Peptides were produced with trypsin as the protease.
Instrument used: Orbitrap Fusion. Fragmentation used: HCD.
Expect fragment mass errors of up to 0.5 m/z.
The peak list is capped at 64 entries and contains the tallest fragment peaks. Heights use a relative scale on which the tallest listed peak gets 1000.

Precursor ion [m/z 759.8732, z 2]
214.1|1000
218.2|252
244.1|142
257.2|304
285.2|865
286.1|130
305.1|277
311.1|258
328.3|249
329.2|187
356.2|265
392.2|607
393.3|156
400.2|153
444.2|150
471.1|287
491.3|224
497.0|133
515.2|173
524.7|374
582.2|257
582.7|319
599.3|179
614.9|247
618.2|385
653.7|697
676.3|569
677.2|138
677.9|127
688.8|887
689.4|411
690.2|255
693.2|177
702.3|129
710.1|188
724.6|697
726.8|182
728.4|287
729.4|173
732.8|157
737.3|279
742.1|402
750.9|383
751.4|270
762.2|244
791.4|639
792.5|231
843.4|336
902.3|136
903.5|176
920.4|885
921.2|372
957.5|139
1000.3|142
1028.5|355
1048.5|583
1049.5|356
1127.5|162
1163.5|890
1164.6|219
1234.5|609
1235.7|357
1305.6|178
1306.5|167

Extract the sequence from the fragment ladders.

A precursor at m/z 759.8732 with charge 2+ means a neutral mass of 1517.732 Da.

y series, C-terminal end first, starting from the mass of water plus a proton (19.018):
y2 218.2: +199.2 = a gap that may be A + K/Q (this step gives no order)
y3 305.1: +86.9 = S
y4 392.2: +87.1 = S
y5 491.3: +99.1 = V
y(n) 676.3: +185.0 = a gap that may be A + N, or G + K/Q (this step gives no order)
y(n) 791.4: +115.1 = D
y(n) 920.4: +129.0 = E
y(n) 1048.5: +128.1 = K/Q
y(n) 1163.5: +115.0 = D
y(n) 1234.5: +71.0 = A
y(n) 1305.6: +71.1 = A
Step from the last y ion to MH+: 213.1 = a gap that may be G + R, or N + V (this step gives no order)

The b series goes from the N-terminus, and its starting value is a proton (1.007):
b(n) 214.1: +213.1 = a gap that may be G + R, or N + V (this step gives no order)
b(n) 285.2: +71.1 = A
b(n) 356.2: +71.0 = A
b(n) 471.1: +114.9 = D
b(n) 599.3: +128.2 = K/Q
b(n) 728.4: +129.1 = E
b(n) 843.4: +115.0 = D
b(n) 957.5: +114.1 = perhaps N, or G + G
b(n) 1028.5: +71.0 = A
b(n) 1127.5: +99.0 = V

From these steps alone: [213.1]AAD(K/Q)ED[114.1]AVSS[199.2].

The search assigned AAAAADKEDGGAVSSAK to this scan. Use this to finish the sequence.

AAA accounts for the 213.1 gap (calc. 213.111).
GG accounts for the 114.1 gap (calc. 114.043).
AK accounts for the 199.2 gap (calc. 199.132).
The whole peptide comes to 1517.732 Da, against 1517.732 measured.

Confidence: 99%
Identified fragments: b3 214.1, y2 218.2, b4 285.2, y3 305.1, b5 356.2, y4 392.2, y4 13C 393.3, b6 471.1, y5 491.3, y11^2 524.7, b7-17 or y12^2 582.2, b7 599.3, y8 676.3, y8 13C 677.2, y15^2 688.8, y16^2 724.6, b8 728.4, b8 13C 729.4, p-18^2 750.9, y9 791.4, y9 13C 792.5, b9 843.4, y10 920.4, y10 13C 921.2, b11 957.5, b12 1028.5, y11 1048.5, y11 13C 1049.5, b13 1127.5, y12 1163.5, y12 13C 1164.6, y13 1234.5, y14 1305.6, y14 13C 1306.5